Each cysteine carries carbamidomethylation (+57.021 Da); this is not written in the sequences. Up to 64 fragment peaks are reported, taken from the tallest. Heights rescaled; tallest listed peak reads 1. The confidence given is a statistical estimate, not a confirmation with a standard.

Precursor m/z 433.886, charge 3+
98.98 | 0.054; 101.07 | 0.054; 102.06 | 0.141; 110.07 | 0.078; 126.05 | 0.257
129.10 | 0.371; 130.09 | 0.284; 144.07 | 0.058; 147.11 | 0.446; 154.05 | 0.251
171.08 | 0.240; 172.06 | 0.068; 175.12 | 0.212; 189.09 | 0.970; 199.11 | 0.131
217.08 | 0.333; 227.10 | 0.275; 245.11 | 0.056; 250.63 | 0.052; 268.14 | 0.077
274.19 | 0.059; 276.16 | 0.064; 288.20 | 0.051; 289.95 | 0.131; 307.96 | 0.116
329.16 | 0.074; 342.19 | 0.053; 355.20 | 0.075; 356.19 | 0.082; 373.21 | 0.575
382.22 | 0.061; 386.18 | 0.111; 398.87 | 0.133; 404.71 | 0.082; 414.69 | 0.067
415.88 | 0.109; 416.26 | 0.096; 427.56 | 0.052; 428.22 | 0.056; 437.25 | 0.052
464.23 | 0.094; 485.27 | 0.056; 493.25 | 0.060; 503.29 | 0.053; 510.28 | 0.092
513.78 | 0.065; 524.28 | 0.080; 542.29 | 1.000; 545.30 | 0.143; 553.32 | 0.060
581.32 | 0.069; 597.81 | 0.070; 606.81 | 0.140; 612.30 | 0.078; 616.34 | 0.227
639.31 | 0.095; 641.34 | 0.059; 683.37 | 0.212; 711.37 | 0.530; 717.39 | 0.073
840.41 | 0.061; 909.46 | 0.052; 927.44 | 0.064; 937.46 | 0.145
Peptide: SEGGHRGFVPEK (99%)
Modified residues: none
Chemical formula: C56H86N18O18
Calculated mass: 1298.6367 Da
Share of listed intensity explained: 53%
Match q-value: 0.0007
Protein match: Thyroid hormone receptor-associated protein 3 (THRAP3, Q9Y2W1)
Residues: 508-519
Protein's organism: Homo sapiens
Precursor neutral mass: 1298.636 Da
Explained peaks: [(102.06, "immonium E"), (110.07, "immonium H"), (129.10, "y1-H2O"), (130.09, "y1-NH3"), (147.11, "y1"), (189.09, "a2"), (199.11, "int(PE-CO)"), (217.08, "b2"), (227.10, "int(PE)"), (276.16, "y2"), (355.20, "y3-H2O"), (356.19, "y3-NH3"), (373.21, "y3"), (414.69, "b8++"), (464.23, "b9++"), (485.27, "y8++"), (513.78, "y9++"), (542.29, "y10++"), (597.81, "y11-H2O++"), (606.81, "y11++"), (927.44, "b9")]
Probably mixed in: QRPQATAEQIR (3+, m/z 433.24): y1 175.12, y2 288.20, b3 382.22, y3 416.26, b4 510.28, y4 545.30, b5 581.32, y5 616.34, y6 717.39

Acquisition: Species listed for the study: Homo sapiens and Mus musculus. The protein sample was treated with trypsin for digestion. The mass spectrometer used for acquisition was Q Exactive.